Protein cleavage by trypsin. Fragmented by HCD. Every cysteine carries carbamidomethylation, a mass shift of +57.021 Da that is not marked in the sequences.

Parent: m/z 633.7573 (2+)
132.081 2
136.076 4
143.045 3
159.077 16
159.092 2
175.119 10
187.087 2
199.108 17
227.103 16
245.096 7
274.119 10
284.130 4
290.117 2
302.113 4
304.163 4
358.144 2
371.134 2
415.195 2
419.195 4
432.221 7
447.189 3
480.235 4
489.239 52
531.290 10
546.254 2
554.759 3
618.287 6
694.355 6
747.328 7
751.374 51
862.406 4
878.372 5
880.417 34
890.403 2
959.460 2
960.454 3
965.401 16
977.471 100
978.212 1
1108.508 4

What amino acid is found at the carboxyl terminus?
Arginine [R].

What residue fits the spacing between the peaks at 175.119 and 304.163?
Between the peaks lies a gap of 129.044, matching glutamate (E), for which the residue mass is 129.043.

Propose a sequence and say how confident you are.
DWSMEGQEER
Estimated confidence: 98%
Close rivals: nothing close

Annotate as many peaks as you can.
y1 +R at 175.119 | y2 +E at 304.163 | y5 +GQE at 618.287 | y6 +E at 747.328 | y7 +M at 878.372 | y8 +S at 965.401 | b2 +DW at 302.113 | y3-H2O at 415.195 | b3-H2O at 371.134 | a2 at 274.119 | immonium W at 159.092
Probable co-eluting peptide: SAMPEGYVQER/2 at m/z 633.79, with b2 at 159.077 | b3 at 290.117 | y3 at 432.221 | y4 at 531.290 | y5 at 694.355 | y6 at 751.374 | y7 at 880.417 | y8 at 977.471 | y9 at 1108.508